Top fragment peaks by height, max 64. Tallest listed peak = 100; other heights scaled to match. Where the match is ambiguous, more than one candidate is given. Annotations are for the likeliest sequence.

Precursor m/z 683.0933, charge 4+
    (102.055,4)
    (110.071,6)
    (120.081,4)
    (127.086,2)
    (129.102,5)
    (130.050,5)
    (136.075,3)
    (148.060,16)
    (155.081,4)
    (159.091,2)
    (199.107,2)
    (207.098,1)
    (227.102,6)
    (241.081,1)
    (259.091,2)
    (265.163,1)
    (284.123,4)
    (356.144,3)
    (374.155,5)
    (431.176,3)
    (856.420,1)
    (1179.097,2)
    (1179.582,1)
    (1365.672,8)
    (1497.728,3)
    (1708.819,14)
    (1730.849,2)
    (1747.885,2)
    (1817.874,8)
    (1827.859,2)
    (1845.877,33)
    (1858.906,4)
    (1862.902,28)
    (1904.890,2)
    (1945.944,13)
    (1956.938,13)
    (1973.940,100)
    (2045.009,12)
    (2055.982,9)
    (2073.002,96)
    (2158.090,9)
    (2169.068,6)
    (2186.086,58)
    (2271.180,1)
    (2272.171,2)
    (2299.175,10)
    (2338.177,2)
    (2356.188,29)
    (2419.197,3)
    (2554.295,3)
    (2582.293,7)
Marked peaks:
ion	m/z
y1 +E	148.060
y3 +PE	374.155
y4 +G	431.176
b12	1497.728
b14 +PN	1708.819
b15 +H	1845.877
b16 +Q	1973.940
b17 +V	2073.002
b18 +L	2186.086
b19 +L	2299.175
b20 +G	2356.188
b22 +PE	2582.293
y1-H2O	130.050
y2-H2O	259.091
y3-H2O	356.144
b15-H2O	1827.859
b17-NH3	2055.982
b18-NH3	2169.068
b20-H2O	2338.177
a15	1817.874
a16	1945.944
a17	2045.009
a18	2158.090
a19	2271.180
a22	2554.295
GP-CO internal	127.086
GP internal	155.081
PE-CO internal	199.107
PE internal	227.102
GPE internal	284.123
imm. E	102.055
imm. H	110.071
imm. W	159.091
a19 iso1	2272.171
Top candidate: DQGEERPRLWVMPNHQVLLGPEE (confidence 90%)
Chemical formula: C119H185N35O37S
Monoisotopic mass: 2728.3391 Da
Mass error: +1.8 ppm
Cleavages seen: 9 of 22
From protein: Proline-rich acidic protein 1 (PRAP1, Q96NZ9)
Residues: 120-142
Species: Homo sapiens
Precursor neutral mass: 2728.344 Da

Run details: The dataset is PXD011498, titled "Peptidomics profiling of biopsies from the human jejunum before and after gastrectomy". The sample was taken from Homo sapiens. Sample details: material: jejunum biopsy tissue; extract: peptides, guanidine HCl homogenate, acetonitrile precipitation, HLB solid phase extraction, reduced and alkylated. No protease digestion was performed before the peptides were measured. The instrument used was Q Exactive.